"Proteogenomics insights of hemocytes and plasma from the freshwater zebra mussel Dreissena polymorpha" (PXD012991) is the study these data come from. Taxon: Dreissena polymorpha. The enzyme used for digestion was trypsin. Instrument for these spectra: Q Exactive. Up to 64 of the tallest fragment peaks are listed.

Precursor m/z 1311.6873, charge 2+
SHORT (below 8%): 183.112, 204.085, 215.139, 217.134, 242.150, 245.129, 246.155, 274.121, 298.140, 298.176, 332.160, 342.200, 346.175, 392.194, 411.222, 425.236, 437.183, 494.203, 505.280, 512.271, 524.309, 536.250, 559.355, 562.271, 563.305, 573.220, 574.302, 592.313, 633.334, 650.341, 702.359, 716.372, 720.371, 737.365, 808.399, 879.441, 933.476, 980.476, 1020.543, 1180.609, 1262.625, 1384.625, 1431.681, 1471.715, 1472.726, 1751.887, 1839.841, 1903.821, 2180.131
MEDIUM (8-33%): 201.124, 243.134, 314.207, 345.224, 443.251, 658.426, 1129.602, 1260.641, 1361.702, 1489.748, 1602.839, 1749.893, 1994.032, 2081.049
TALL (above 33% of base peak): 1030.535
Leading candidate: TVLEVSPFFLQTMVPC[Carbamidomethyl]DVTIVAR
Confidence: 0.99
Modifications: carbamidomethylation on C16 | Molecular formula: C119H192N28O34S2 | Calculated monoisotopic mass: 2621.3597 Da | Error: +0.1 ppm | Share of listed intensity explained: 79% | Neutral mass: 2621.360 Da | Order not fixed by the main ion series: T1-V2, P7-F8, C16-D17, T19-I20, A22-R23
Ion assignments:
183.112 b2-18
201.124 b2
215.139 int TI
217.134 int PF-28
242.150 int LQ
243.134 int LE
245.129 int PF
246.155 y2
314.207 b3
332.160 int SPF
342.200 int VLE
345.224 y3
392.194 int PFF
425.236 b4-18
443.251 b4
505.280 int PFFL
524.309 b5-18
559.355 y5
658.426 y6
933.476 y8
1020.543 b9
1030.535 y9
1129.602 y10
1260.641 y11
1361.702 y12
1471.715 y13-18
1472.726 y13-17
1489.748 y13
1602.839 y14
1749.893 y15
1994.032 y17
2081.049 y18
2180.131 y19